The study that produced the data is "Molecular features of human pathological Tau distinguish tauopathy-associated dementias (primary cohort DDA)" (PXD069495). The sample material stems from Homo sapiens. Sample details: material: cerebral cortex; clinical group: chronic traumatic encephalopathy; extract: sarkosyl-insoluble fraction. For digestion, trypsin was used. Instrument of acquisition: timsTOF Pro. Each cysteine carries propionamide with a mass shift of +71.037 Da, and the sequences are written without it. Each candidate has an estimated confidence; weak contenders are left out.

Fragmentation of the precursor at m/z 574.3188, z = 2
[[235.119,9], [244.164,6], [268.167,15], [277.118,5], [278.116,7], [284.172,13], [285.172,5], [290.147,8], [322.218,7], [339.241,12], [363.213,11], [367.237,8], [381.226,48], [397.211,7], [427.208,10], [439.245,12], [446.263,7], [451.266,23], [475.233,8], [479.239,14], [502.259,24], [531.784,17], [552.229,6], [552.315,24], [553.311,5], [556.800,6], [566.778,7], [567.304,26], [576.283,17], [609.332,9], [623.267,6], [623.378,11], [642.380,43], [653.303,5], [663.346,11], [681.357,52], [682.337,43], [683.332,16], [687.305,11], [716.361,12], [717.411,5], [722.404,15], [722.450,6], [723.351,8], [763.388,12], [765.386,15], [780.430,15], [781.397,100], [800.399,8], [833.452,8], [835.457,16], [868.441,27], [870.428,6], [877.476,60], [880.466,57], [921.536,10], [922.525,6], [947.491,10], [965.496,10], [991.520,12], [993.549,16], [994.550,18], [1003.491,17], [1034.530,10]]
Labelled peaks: 284.172 [y2], 381.226 [y3], 567.304 [y4], 682.337 [y5], 781.397 [y6], 880.466 [y7], 993.549 [y8], 268.167 [b3], 367.237 [b4], 363.213 [y3-H2O], 763.388 [y6-H2O], 339.241 [a4], 994.550 [y8 iso1]
Proposed sequence: GPLVVDWPHK
Chance of being right: 0.99
PTMs: none
Formula: C55H82N14O13
Calculated monoisotopic mass: 1146.6186 Da
Precursor mass error: +3.9 ppm
Matched intensity: 36%
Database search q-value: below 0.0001
Precursor neutral mass: 1146.623 Da
Termini: one end was not made by the enzyme
Order not fixed by the main ion series: G1-P2, H9-K10